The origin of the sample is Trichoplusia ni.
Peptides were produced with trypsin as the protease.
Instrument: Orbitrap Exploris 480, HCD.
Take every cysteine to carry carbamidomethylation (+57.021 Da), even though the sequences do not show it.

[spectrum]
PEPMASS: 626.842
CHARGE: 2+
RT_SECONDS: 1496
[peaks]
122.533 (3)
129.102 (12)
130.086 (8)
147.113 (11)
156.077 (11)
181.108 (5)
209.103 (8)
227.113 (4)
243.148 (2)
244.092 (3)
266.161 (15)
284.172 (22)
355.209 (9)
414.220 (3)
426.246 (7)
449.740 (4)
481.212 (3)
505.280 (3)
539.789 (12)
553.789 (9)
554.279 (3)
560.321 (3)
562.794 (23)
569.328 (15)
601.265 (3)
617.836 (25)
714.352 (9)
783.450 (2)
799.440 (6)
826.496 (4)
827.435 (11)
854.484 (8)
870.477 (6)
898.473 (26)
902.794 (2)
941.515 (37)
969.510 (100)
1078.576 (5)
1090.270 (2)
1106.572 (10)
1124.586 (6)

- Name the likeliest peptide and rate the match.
  DQNRSILAAHK, 0.99

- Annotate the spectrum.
  147.113 is y1 +K | 284.172 is y2 +H | 355.209 is y3 +A | 426.246 is y4 +A | 569.328 is y10²⁺ | 244.092 is b2 +DQ | 601.265 is b5 +NRS | 714.352 is b6 +I | 827.435 is b7 +L | 414.220 is b7²⁺ | 898.473 is b8 +A | 449.740 is b8²⁺ | 969.510 is b9 +A | 1106.572 is b10 +H | 553.789 is b10²⁺ | 129.102 is y1-H2O | 130.086 is y1-NH3 | 266.161 is y2-H2O | 560.321 is y10-H2O²⁺ | 799.440 is a7 | 870.477 is a8 | 941.515 is a9 | 1078.576 is a10 | 617.836 is p-H2O²⁺ | 181.108 is int. AH-CO | 209.103 is int. AH

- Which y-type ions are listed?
  y1, y2, y3, y4 and y10.

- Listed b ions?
  b2, b5, b6, b7, b8, b9 and b10.

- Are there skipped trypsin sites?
  The chain stayed uncut after R4, which makes 1.